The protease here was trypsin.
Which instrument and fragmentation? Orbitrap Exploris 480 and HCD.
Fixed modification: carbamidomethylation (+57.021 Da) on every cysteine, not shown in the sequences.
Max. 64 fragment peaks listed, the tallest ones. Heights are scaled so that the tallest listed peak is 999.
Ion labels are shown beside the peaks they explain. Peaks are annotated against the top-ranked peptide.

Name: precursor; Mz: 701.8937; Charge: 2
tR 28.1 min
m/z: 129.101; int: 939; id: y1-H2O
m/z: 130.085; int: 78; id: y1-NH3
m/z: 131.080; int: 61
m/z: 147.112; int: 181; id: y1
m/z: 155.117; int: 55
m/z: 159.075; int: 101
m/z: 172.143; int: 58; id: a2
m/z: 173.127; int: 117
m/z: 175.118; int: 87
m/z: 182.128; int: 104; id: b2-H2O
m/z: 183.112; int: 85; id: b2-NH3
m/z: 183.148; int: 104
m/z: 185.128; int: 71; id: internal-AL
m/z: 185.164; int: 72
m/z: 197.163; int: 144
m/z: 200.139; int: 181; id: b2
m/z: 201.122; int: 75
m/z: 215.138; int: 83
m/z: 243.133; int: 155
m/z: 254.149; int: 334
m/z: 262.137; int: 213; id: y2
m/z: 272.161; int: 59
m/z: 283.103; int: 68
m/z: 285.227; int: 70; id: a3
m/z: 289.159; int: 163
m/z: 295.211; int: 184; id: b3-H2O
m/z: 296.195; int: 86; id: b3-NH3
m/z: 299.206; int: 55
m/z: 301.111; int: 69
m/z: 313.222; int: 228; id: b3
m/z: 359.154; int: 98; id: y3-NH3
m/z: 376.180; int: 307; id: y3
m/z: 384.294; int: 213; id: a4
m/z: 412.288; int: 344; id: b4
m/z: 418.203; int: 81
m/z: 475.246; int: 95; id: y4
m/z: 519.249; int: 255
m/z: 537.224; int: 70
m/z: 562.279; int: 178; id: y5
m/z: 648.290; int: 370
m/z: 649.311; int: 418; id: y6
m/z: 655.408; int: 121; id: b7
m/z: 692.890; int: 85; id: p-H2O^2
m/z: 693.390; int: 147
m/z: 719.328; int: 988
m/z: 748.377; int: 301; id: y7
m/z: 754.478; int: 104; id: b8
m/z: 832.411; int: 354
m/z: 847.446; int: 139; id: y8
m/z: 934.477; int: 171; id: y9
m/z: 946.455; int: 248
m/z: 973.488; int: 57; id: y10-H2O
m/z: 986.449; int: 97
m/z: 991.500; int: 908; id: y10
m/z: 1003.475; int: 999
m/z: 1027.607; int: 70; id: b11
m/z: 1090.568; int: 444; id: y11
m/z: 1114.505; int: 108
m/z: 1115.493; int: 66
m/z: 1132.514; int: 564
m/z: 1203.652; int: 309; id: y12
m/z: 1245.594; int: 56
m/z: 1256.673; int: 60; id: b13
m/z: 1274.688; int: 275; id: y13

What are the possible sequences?
KALVGSVVSSVNDK
Probability correct: 0.99
Probably mixed in: ASLEGNLAETENR/2 at m/z 702.34, with 159.08 b2; 175.12 y1; 289.16 y2; 418.20 y3; 519.25 y4; 648.29 y5; 719.33 y6; 832.41 y7; 946.46 y8; 1003.48 y9; 1132.51 y10; 1245.59 y11